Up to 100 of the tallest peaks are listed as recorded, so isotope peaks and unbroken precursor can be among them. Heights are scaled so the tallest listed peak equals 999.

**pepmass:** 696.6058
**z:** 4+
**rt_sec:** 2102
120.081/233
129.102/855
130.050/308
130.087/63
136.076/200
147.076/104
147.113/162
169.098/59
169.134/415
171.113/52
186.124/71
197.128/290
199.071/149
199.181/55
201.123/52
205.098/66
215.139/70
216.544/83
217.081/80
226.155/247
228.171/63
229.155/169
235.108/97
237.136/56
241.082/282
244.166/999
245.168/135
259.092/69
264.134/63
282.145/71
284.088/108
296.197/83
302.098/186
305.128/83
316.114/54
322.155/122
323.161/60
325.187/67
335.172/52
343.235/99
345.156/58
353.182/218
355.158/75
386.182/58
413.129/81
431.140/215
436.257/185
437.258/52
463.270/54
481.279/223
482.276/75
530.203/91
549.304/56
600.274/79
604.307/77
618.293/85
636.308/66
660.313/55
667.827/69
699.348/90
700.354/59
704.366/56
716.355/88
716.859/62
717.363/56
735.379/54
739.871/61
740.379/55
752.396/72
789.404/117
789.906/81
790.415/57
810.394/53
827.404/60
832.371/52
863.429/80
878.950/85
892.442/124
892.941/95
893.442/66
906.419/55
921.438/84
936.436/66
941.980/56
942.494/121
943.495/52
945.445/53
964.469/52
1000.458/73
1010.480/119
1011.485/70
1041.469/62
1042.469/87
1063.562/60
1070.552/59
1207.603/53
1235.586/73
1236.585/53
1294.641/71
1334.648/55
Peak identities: 147.11 y1 +K | 244.17 y2 +P | 343.24 y3 +V | 942.49 y8 | 1070.55 y9 +Q | 1207.60 y10 +H | 604.31 y10(2+) | 704.37 y12(2+) +EA | 739.87 y13(2+) +A | 789.40 y14(2+) +V | 1063.56 y20(2+) | 130.05 b1 +(ac)-S | 259.09 b2 +E | 316.11 b3 +G | 431.14 b4 +D | 530.20 b5 +V | 1010.48 b10 | 921.44 b18(2+) | 129.10 y1-18 | 130.09 y1-17 | 226.16 y2-18 | 463.27 y4-17 | 878.95 y16-17(2+) | 241.08 b2-18 | 413.13 b4-18 | 264.13 internal PPS-18 | 282.15 internal PPS | 284.09 internal EGD-18 | 296.20 internal PVV | 302.10 internal EGD | 353.18 internal PPSA | 386.18 internal TFH | 549.30 internal PPSAPV | 120.08 immonium F | 245.17 y2 iso1 | 740.38 y13(2+) iso1 | 789.91 y14(2+) iso1 | 790.42 y14(2+) iso2 | 943.50 y8 iso1 | 1011.49 b10 iso1
Assignment: (ac)-SEGDVKPPSAPVVAEAHQVDTFHVPK, very high
Calculated mass: 2782.3926 Da
Mass error: +0.5 ppm
Share of listed intensity explained: 53%
Bond coverage: 16 of 25
From protein: Acetyl-coenzyme A synthetase (AA0117_g8690, A0A177E181)
Measured neutral mass: 2782.394 Da

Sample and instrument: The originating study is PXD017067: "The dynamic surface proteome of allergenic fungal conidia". The sample: organism: Alternaria alternata; material: resting conidia. The sample was digested using trypsin. These spectra were measured on Q Exactive.